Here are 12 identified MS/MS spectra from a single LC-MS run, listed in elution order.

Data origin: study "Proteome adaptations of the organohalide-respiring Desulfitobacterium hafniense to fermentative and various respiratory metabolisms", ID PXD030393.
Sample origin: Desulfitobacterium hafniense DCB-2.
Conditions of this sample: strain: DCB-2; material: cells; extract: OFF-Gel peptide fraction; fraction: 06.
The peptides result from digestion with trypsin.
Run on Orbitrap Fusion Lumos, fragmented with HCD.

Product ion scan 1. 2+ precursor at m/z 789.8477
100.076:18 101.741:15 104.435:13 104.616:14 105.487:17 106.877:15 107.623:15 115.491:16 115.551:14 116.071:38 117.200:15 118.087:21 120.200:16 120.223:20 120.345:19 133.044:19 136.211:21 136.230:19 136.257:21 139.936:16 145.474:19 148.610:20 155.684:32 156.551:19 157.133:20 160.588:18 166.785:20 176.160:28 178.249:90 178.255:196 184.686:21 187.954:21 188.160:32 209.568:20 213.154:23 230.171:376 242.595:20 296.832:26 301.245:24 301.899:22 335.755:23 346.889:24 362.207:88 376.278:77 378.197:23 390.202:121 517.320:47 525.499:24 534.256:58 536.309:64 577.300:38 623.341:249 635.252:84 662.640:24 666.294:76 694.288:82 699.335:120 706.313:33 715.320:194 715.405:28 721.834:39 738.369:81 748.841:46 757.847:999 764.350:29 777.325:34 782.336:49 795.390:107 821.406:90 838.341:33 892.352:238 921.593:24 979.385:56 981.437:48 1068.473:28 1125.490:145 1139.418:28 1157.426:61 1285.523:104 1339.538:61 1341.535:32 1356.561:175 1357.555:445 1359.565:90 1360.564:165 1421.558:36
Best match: [+229.1629]-C[+57.0215]GSC[+57.0215]M[+15.9949]DSC[+57.0215]K[+229.1629]
Probability: 0.90
Other contenders: nothing close
Bond coverage: 7 of 8
Organism: Desulfitobacterium hafniense
Peaks accounted for: [(133.044, "immonium C(cam)"), (230.171, "intact tag"), (362.207, "a1"), (376.278, "y1"), (390.202, "b1"), (534.256, "b3"), (536.309, "y2"), (623.341, "y3"), (666.294, "a4"), (694.288, "b4"), (738.369, "y4"), (757.847, "prec-64(2+)"), (777.325, "b5-64"), (821.406, "y5-64"), (892.352, "b6-64"), (979.385, "b7-64"), (981.437, "y6-64"), (1068.473, "y7-64"), (1125.490, "y8-64"), (1139.418, "b8-64")]

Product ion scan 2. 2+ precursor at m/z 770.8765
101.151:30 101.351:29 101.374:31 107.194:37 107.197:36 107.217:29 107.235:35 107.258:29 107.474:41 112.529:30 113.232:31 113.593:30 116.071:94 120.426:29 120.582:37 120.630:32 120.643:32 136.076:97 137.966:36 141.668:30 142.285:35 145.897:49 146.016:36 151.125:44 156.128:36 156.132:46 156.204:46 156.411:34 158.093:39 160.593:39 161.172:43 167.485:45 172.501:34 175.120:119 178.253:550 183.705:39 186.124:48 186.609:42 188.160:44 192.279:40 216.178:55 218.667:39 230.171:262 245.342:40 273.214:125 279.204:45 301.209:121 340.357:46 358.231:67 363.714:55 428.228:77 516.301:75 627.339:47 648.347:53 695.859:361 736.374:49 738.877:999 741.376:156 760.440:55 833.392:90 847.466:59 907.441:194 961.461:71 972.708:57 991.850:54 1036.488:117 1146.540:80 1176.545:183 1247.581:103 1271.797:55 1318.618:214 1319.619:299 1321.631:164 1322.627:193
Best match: [+229.1629]-AGM[+15.9949]EGNYGANVGR
Probability: 0.99
Other contenders: nothing close
Bond coverage: 6 of 12
Organism: Desulfitobacterium hafniense
Peaks accounted for: [(136.076, "immonium Y"), (158.093, "y1-17"), (175.120, "y1"), (230.171, "intact tag"), (273.214, "a1"), (301.209, "b1"), (358.231, "b2"), (428.228, "y4-17"), (736.374, "y7"), (738.877, "prec-64(2+)"), (741.376, "b6-64"), (833.392, "y8-17"), (907.441, "y9"), (961.461, "b8-64"), (1036.488, "y10"), (1146.540, "b10-64"), (1176.545, "y12-64")]

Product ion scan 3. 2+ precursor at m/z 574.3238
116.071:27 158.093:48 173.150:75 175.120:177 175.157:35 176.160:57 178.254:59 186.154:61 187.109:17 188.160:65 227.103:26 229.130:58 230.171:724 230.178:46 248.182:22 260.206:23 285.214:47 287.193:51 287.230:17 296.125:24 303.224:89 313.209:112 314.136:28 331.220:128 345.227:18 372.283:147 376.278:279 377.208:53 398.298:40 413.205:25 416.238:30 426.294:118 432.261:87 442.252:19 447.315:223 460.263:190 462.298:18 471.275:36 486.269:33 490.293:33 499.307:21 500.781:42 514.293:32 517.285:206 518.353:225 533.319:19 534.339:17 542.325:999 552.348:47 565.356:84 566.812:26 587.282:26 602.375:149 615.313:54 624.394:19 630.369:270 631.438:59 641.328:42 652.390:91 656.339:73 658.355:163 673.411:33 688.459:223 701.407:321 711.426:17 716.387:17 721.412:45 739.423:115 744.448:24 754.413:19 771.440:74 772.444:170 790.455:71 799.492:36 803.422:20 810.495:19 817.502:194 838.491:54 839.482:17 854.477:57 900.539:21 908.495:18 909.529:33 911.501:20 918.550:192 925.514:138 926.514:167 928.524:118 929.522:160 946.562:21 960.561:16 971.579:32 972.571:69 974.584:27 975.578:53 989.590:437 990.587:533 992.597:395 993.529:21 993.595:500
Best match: [+229.1629]-M[+15.9949]IPESVAR
Probability: 0.90
Other contenders: nothing close
Bond coverage: 5 of 7
Organism: Desulfitobacterium hafniense
Peaks accounted for: [(158.093, "y1-17"), (175.120, "y1"), (229.130, "y2-17"), (230.171, "intact tag"), (345.227, "y3"), (377.208, "b1"), (426.294, "b2-64"), (432.261, "y4"), (462.298, "a2"), (490.293, "b2"), (542.325, "prec-64(2+)"), (641.328, "y6-17"), (652.390, "b4-64"), (658.355, "y6"), (716.387, "b4"), (739.423, "b5-64"), (754.413, "y7-17"), (771.440, "y7"), (803.422, "b5"), (838.491, "b6-64"), (909.529, "b7-64")]

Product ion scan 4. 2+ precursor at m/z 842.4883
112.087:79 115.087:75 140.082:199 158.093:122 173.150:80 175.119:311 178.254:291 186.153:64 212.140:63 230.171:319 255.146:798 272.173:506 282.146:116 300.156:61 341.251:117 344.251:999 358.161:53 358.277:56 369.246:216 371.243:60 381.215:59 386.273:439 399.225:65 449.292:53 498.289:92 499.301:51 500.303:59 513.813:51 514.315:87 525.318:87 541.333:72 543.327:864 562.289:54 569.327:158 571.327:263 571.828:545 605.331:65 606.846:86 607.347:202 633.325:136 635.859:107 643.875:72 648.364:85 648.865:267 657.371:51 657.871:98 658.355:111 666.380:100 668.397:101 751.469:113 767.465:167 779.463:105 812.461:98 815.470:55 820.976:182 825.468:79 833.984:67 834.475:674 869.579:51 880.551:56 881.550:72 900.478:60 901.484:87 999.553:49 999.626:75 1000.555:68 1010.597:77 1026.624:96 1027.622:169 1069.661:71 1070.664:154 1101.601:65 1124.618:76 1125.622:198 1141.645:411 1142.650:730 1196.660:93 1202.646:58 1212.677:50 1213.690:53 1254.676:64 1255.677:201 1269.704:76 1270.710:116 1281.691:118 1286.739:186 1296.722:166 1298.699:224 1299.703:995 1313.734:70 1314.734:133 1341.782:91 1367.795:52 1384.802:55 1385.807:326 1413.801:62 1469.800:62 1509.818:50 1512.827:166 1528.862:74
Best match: [+229.1629]-RPTTVLEDATVPR
Probability: 0.99
Other contenders: nothing close
Bond coverage: 10 of 12
Organism: Desulfitobacterium hafniense
Peaks accounted for: [(112.087, "immonium R-17"), (158.093, "y1-17"), (175.119, "y1"), (230.171, "intact tag"), (255.146, "y2-17"), (272.173, "y2"), (282.146, "int(PTT-18)"), (300.156, "int(PTT)"), (358.161, "int(LED)"), (358.277, "a1"), (371.243, "y3"), (386.273, "b1"), (399.225, "int(PTTV)"), (449.292, "b6(2+)"), (513.813, "b7(2+)"), (525.318, "y5-18"), (543.327, "y5"), (571.327, "b8(2+)"), (606.846, "b9(2+)"), (648.364, "b10-18(2+)"), (657.371, "b10(2+)"), (658.355, "y6"), (668.397, "b4-17"), (767.465, "b5-17"), (880.551, "b6-17"), (900.478, "y8"), (999.553, "y9"), (1026.624, "b7"), (1124.618, "b8-17"), (1141.645, "b8"), (1212.677, "b9"), (1213.690, "b9 13C"), (1298.699, "y12"), (1313.734, "b10")]

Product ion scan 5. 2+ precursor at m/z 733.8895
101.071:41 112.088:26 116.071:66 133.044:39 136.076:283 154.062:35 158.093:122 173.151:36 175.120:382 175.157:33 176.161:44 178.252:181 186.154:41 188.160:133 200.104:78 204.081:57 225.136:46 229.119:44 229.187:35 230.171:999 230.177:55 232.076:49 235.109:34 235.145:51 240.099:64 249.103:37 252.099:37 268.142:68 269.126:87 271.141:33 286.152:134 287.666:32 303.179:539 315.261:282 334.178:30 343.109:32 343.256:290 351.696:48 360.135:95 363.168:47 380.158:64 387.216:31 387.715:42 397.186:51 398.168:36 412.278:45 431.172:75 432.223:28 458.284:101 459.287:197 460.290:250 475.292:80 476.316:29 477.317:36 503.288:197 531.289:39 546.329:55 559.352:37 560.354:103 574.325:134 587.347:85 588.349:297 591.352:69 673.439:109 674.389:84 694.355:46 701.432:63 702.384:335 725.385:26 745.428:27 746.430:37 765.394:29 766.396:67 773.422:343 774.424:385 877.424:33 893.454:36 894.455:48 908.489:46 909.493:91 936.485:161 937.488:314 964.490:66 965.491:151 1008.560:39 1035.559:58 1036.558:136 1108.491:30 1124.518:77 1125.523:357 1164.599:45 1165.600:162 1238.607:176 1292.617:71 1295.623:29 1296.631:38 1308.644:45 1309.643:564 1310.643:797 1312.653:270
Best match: [+229.1629]-LC[+57.0215]AQAYVEQR
Probability: 0.99
Other contenders: nothing close
Bond coverage: 9 of 9
Organism: Desulfitobacterium hafniense
Peaks accounted for: [(101.071, "immonium Q"), (112.088, "immonium R-17"), (133.044, "immonium C(cam)"), (136.076, "immonium Y"), (158.093, "y1-17"), (175.120, "y1"), (230.171, "intact tag"), (271.141, "int(AQA)"), (286.152, "y2-17"), (303.179, "y2"), (315.261, "a1"), (334.178, "int(AYV)"), (343.256, "b1"), (360.135, "int(C[+57.0215]AQ)"), (363.168, "int(QAY)"), (431.172, "int(C[+57.0215]AQA)"), (432.223, "y3"), (475.292, "a2"), (503.288, "b2"), (531.289, "y4"), (546.329, "a3"), (574.325, "b3"), (674.389, "a4"), (694.355, "y5"), (702.384, "b4"), (745.428, "a5"), (765.394, "y6"), (773.422, "b5"), (893.454, "y7"), (908.489, "a6"), (936.485, "b6"), (964.490, "y8"), (1035.559, "b7"), (1124.518, "y9"), (1164.599, "b8")]

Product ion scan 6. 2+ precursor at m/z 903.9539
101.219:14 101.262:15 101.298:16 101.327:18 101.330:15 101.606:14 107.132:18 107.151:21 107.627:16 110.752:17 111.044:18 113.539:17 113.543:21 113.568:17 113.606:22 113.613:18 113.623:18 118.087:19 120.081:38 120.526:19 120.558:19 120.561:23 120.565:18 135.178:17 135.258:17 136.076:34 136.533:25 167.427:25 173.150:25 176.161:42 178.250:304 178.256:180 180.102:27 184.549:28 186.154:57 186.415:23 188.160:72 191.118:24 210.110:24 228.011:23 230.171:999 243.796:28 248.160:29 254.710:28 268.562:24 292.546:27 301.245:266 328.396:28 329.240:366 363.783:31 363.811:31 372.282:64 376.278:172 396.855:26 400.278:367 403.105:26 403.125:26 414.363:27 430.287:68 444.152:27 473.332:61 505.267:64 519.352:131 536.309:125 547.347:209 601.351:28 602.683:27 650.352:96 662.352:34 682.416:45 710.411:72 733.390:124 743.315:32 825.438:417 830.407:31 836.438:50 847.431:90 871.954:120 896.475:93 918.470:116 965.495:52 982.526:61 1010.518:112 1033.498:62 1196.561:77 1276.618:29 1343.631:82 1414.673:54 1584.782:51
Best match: [+229.1629]-VAFYDANM[+15.9949]NC[+57.0215]K[+229.1629]
Probability: 0.99
Other contenders: nothing close
Bond coverage: 10 of 10
Organism: Desulfitobacterium hafniense
Peaks accounted for: [(120.081, "immonium F"), (136.076, "immonium Y"), (230.171, "intact tag"), (301.245, "a1"), (329.240, "b1"), (372.282, "a2"), (376.278, "y1"), (400.278, "b2"), (519.352, "a3"), (536.309, "y2"), (547.347, "b3"), (650.352, "y3"), (682.416, "a4"), (710.411, "b4"), (733.390, "y4-64"), (825.438, "b5"), (847.431, "y5-64"), (871.954, "prec-64(2+)"), (896.475, "b6"), (918.470, "y6-64"), (982.526, "a7"), (1010.518, "b7"), (1033.498, "y7-64"), (1196.561, "y8-64"), (1343.631, "y9-64"), (1414.673, "y10-64")]

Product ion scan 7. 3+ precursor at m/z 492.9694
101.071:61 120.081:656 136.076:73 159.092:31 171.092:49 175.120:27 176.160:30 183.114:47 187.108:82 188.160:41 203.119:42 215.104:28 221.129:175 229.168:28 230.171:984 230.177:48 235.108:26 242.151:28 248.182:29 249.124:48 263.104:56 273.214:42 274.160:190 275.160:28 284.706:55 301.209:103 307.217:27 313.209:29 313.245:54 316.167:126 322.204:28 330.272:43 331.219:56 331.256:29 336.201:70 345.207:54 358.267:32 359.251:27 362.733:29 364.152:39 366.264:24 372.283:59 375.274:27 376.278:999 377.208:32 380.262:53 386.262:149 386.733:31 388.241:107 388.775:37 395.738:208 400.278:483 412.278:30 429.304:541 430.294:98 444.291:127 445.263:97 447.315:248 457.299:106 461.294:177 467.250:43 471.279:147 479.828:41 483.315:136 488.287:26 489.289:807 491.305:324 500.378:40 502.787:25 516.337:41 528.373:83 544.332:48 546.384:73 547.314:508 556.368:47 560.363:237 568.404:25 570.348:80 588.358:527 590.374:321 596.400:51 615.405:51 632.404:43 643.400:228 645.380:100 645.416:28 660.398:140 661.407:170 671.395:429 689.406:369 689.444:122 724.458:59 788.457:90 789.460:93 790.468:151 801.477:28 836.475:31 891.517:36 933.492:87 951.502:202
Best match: [+229.1629]-AVM[+15.9949]LQVVDK[+229.1629]
Probability: 0.99
Other contenders: nothing close
Bond coverage: 8 of 8
Organism: Desulfitobacterium hafniense
Peaks accounted for: [(101.071, "immonium Q"), (230.171, "intact tag"), (273.214, "a1"), (301.209, "b1"), (358.267, "y1-18"), (359.251, "y1-17"), (372.283, "a2"), (376.278, "y1"), (400.278, "b2"), (483.315, "b3-64"), (491.305, "y2"), (547.314, "b3"), (590.374, "y3"), (596.400, "b4-64"), (632.404, "a4"), (660.398, "b4"), (689.444, "y4"), (724.458, "b5-64"), (788.457, "b5")]

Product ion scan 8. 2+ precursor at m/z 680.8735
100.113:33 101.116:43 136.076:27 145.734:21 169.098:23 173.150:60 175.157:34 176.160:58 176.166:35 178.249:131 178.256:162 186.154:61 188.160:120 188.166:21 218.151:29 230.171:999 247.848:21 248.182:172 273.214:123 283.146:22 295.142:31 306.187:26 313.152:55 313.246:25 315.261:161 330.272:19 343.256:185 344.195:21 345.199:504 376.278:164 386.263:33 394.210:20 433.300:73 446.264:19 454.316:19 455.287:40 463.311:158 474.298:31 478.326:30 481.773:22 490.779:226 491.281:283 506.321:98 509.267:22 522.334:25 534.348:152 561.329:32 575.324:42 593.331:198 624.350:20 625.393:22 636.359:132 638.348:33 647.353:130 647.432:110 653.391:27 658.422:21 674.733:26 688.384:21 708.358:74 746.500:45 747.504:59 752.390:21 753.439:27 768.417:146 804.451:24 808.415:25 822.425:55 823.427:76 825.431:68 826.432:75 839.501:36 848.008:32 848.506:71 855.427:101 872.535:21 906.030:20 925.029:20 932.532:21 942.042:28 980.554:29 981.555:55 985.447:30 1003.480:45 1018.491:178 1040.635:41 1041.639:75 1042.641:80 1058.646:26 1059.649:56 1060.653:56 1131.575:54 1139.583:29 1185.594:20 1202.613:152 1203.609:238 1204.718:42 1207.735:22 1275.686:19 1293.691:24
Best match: [+229.1629]-LYFDC[+57.0215]GK[+229.1629]
Probability: 0.99
Other contenders: nothing close
Bond coverage: 6 of 6
Organism: Desulfitobacterium hafniense
Peaks accounted for: [(136.076, "immonium Y"), (230.171, "intact tag"), (315.261, "a1"), (343.256, "b1"), (376.278, "y1"), (433.300, "y2"), (478.326, "a2"), (506.321, "b2"), (575.324, "y3-18"), (593.331, "y3"), (625.393, "a3"), (653.391, "b3"), (708.358, "y4"), (768.417, "b4"), (855.427, "y5"), (1018.491, "y6")]

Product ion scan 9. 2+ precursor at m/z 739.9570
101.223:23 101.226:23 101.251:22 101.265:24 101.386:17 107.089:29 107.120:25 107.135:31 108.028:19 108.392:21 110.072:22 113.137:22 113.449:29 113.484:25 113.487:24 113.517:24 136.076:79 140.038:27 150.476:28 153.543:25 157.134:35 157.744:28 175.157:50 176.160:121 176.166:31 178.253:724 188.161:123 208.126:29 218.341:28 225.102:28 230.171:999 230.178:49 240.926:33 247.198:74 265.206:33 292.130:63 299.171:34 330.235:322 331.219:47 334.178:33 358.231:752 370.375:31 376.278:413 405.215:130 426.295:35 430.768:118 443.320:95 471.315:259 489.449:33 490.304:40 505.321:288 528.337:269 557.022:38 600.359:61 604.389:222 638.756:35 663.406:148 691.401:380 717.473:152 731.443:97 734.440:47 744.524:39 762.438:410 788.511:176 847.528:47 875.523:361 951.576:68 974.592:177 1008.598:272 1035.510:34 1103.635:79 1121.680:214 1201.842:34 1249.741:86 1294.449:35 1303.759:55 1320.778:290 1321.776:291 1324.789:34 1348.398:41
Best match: [+229.1629]-QLGYALVEK[+229.1629]
Probability: 0.99
Other contenders: nothing close
Bond coverage: 8 of 8
Organism: Desulfitobacterium hafniense
Peaks accounted for: [(136.076, "immonium Y"), (230.171, "intact tag"), (292.130, "int(GYA)"), (330.235, "a1"), (334.178, "int(LGY)"), (358.231, "b1"), (376.278, "y1"), (405.215, "int(LGYA)"), (443.320, "a2"), (471.315, "b2"), (505.321, "y2"), (528.337, "b3"), (604.389, "y3"), (663.406, "a4"), (691.401, "b4"), (717.473, "y4"), (731.443, "prec-17(2+)"), (734.440, "a5"), (762.438, "b5"), (788.511, "y5"), (847.528, "a6"), (875.523, "b6"), (951.576, "y6"), (974.592, "b7"), (1008.598, "y7"), (1103.635, "b8"), (1121.680, "y8")]

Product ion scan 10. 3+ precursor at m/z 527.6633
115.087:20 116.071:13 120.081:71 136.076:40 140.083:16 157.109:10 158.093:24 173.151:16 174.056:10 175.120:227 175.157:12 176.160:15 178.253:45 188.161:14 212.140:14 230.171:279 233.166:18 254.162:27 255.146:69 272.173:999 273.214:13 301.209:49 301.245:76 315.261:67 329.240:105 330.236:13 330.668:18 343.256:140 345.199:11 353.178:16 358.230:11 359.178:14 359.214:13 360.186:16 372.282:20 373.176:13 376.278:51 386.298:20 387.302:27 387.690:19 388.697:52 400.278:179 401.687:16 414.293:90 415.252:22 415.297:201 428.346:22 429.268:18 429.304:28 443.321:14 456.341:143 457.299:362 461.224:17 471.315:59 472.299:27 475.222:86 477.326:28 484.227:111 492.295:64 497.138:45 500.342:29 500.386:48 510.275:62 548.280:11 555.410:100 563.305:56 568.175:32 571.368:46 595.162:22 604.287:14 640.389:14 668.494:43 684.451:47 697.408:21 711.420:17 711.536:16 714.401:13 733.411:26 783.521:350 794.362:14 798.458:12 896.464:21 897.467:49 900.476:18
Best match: [+229.1629]-EIVIVTGYTK[+229.1629]
Probability: 0.90
Other contenders: nothing close
Bond coverage: 9 of 9
Organism: Desulfitobacterium hafniense
Peaks accounted for: [(136.076, "immonium Y"), (230.171, "intact tag"), (359.214, "b1"), (376.278, "y1"), (472.299, "b2"), (477.326, "y2"), (571.368, "b3"), (640.389, "y3"), (684.451, "b4"), (697.408, "y4"), (783.521, "b5"), (798.458, "y5")]

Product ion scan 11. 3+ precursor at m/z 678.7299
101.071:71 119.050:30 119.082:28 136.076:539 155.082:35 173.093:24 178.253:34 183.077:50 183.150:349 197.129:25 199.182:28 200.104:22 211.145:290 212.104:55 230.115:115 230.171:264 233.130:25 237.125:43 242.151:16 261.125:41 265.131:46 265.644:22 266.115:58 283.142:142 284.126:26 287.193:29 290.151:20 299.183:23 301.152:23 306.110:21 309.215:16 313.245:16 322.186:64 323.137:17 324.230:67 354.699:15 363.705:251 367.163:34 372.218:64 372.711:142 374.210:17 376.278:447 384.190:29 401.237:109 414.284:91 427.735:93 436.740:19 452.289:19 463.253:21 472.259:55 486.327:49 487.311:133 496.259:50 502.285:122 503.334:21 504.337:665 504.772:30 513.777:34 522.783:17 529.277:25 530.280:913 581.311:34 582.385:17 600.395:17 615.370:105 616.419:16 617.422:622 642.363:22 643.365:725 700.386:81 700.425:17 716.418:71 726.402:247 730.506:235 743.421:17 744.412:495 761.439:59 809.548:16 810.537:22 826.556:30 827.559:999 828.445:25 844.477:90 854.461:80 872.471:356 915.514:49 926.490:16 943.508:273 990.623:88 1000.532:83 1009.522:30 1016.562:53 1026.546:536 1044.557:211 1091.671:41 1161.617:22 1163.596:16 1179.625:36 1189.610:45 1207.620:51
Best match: [+229.1629]-GNELTQATYPLLQK[+229.1629]
Probability: 0.99
Other contenders: nothing close
Bond coverage: 13 of 13
Organism: Desulfitobacterium hafniense
Peaks accounted for: [(101.071, "immonium Q"), (136.076, "immonium Y"), (155.082, "int(AT-18)"), (173.093, "int(AT)"), (183.150, "int(PL-28)"), (200.104, "int(QA)"), (211.145, "int(PL)"), (212.104, "int(TQ-18)"), (230.115, "int(TQ)"), (230.171, "intact tag"), (233.130, "int(YP-28)"), (242.151, "int(LQ)"), (261.125, "int(YP)"), (283.142, "int(TQA-18)"), (287.193, "b1"), (301.152, "int(TQA)"), (309.215, "y3(2+)"), (324.230, "int(PLL)"), (374.210, "int(YPL)"), (376.278, "y1"), (401.237, "b2"), (414.284, "y5(2+)"), (452.289, "int(PLLQ)"), (486.327, "y2-18"), (487.311, "y2-17"), (502.285, "a3"), (504.337, "y2"), (530.280, "b3"), (600.395, "y3-17"), (615.370, "a4"), (617.422, "y3"), (643.365, "b4"), (716.418, "a5"), (726.402, "b5-18"), (730.506, "y4"), (744.412, "b5"), (810.537, "y5-17"), (827.559, "y5"), (844.477, "a6"), (854.461, "b6-18"), (872.471, "b6"), (915.514, "a7"), (926.490, "b7-17"), (943.508, "b7"), (990.623, "y6"), (1016.562, "a8"), (1026.546, "b8-18"), (1044.557, "b8"), (1091.671, "y7"), (1179.625, "a9"), (1189.610, "b9-18"), (1207.620, "b9")]

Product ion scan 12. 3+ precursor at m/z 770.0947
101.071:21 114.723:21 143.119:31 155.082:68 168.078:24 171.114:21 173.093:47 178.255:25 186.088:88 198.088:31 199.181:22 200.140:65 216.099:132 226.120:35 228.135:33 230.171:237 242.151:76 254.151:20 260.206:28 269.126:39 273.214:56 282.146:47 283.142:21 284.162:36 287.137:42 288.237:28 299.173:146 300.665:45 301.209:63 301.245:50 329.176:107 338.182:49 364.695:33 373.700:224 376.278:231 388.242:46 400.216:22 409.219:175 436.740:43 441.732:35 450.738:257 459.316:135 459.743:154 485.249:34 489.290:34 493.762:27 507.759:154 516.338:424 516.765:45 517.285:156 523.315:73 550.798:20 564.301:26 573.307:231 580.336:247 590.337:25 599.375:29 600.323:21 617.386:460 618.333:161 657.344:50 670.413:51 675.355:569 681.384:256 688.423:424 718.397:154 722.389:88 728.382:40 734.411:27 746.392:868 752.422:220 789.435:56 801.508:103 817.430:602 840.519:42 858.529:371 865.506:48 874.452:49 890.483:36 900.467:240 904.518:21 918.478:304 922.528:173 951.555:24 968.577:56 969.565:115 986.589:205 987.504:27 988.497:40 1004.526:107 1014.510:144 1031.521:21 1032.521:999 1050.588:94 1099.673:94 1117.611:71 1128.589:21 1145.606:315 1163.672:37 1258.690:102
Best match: [+229.1629]-ASETGAATNIIQGLATGM[+15.9949]K[+229.1629]
Probability: 0.99
Other contenders: nothing close
Bond coverage: 18 of 18
Organism: Desulfitobacterium hafniense
Peaks accounted for: [(101.071, "immonium Q"), (143.119, "int(GL-28)"), (155.082, "int(AT-18)"), (171.114, "int(GL)"), (173.093, "int(AT)"), (186.088, "int(QG)"), (198.088, "int(TN-18)"), (200.140, "int(NI-28)"), (216.099, "int(TN)"), (228.135, "int(NI)"), (230.171, "intact tag"), (242.151, "int(IQ)"), (269.126, "int(ATN-18)"), (273.214, "a1"), (287.137, "int(ATN)"), (299.173, "int(IQG)"), (301.209, "b1"), (376.278, "y1"), (388.242, "b2"), (459.316, "y2-64"), (489.290, "a3"), (516.338, "y3-64"), (517.285, "b3"), (523.315, "y2"), (580.336, "y3"), (590.337, "a4"), (600.323, "b4-18"), (617.386, "y4-64"), (618.333, "b4"), (657.344, "b5-18"), (675.355, "b5"), (681.384, "y4"), (688.423, "y5-64"), (718.397, "a6"), (728.382, "b6-18"), (734.411, "y5-18"), (746.392, "b6"), (752.422, "y5"), (789.435, "a7"), (801.508, "y6-64"), (817.430, "b7"), (858.529, "y7-64"), (865.506, "y6"), (890.483, "a8"), (900.467, "b8-18"), (904.518, "y7-18"), (918.478, "b8"), (922.528, "y7"), (986.589, "y8-64"), (1004.526, "a9"), (1014.510, "b9-18"), (1032.521, "b9"), (1050.588, "y8"), (1099.673, "y9-64"), (1117.611, "a10"), (1128.589, "b10-17"), (1145.606, "b10"), (1163.672, "y9"), (1258.690, "b11")]